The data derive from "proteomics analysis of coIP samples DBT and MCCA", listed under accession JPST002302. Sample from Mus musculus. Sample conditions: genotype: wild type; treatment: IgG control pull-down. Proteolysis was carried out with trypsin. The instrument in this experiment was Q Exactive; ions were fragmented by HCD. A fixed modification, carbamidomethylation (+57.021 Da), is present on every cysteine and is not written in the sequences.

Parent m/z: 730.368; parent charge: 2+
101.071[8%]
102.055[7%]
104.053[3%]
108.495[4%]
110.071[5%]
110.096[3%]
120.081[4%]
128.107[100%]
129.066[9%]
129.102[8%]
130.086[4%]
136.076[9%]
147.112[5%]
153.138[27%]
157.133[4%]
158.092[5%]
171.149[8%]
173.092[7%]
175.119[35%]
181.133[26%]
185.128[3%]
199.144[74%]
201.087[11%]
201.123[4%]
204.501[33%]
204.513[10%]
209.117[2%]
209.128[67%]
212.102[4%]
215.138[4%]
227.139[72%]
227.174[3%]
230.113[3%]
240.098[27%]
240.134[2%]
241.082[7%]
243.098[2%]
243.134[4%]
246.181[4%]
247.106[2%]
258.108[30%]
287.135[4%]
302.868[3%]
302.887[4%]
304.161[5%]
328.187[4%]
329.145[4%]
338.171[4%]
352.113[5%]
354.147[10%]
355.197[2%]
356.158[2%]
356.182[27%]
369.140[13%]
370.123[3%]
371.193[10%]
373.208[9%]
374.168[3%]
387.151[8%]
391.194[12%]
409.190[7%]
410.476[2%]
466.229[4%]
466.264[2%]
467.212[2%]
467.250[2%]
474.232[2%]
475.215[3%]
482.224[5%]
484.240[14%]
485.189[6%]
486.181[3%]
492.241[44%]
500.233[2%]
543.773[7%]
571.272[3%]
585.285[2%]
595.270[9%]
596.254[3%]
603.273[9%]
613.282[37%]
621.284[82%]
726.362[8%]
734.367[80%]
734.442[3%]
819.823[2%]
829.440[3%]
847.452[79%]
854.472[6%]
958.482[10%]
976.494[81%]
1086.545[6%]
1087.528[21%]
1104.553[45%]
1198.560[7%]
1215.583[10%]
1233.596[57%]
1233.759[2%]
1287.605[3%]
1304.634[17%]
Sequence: [+42.0106]-LAEQELIETSER 70%
Interpreted peaks:
175.119,y1
304.161,y2
391.194,y3
492.241,y4
621.284,y5
734.367,y6
847.452,y7
976.494,y8
1104.553,y9
1233.596,y10
1304.634,y11
227.139,b2
356.182,b3
484.240,b4
613.282,b5
726.362,b6
158.092,y1-17
287.135,y2-17
374.168,y3-17
474.232,y4-18
475.215,y4-17
603.273,y5-18
829.440,y7-18
958.482,y8-18
1086.545,y9-18
1087.528,y9-17
543.773,y9-18^2
1215.583,y10-18
1287.605,y11-17
209.128,b2-18
338.171,b3-18
466.229,b4-18
467.212,b4-17
595.270,b5-18
596.254,b5-17
128.107,a1
199.144,a2
328.187,a3
585.285,a5
173.092,int AE-28
201.087,int AE
215.138,int EL-28
227.174,int LI
230.113,int EQ-28
240.098,int EQ-18
243.134,int EL
258.108,int EQ
329.145,int AEQ
369.140,int EQE-18
371.193,int QEL
387.151,int EQE
500.233,int EQEL
101.071,immonium Q
102.055,immonium E